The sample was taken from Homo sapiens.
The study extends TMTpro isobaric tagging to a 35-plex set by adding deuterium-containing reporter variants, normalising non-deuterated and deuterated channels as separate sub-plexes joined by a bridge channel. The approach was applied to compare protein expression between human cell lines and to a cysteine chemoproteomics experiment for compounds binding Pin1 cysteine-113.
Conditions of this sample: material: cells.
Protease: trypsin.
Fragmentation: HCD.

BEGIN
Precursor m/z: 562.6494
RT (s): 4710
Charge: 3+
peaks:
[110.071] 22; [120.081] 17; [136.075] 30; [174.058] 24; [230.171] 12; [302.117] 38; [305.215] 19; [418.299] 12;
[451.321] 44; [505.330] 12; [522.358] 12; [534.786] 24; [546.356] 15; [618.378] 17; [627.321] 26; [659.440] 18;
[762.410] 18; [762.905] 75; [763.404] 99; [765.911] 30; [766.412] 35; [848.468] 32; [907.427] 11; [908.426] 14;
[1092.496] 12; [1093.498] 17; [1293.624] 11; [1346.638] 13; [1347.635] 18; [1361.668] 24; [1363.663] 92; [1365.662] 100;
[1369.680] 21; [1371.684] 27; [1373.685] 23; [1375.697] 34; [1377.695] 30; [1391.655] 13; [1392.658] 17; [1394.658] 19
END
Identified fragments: -
What it could be: none found
Neutral mass: 1684.926 Da